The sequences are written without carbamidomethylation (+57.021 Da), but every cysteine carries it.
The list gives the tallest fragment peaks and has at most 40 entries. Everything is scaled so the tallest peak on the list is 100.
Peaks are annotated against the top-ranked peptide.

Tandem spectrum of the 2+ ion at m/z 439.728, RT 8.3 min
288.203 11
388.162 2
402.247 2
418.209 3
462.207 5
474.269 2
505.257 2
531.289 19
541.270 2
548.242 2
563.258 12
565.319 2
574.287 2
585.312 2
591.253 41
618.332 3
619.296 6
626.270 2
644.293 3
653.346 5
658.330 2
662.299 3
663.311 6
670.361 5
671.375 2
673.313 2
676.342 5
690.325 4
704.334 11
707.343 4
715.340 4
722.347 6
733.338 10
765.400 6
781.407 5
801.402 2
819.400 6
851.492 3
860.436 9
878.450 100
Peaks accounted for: 288.20 = y2+; 474.27 = y4+; 531.29 = y5+; 462.21 = b4+; 591.25 = b5+; 704.33 = b6+; 670.36 = y6-NH3+; 388.16 = b3-NH3+; 563.26 = a5+; 676.34 = a6+; 878.45 = parent+
Assignment: [+27.9949]-YRGGEIR [80%]

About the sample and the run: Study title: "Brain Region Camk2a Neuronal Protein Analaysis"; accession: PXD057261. This one is from Mus musculus. Experimental condition: extract: BONCAT-labelled protein enrichment (DBCO beads). Cleaved with trypsin. Instrument for these spectra: timsTOF Pro.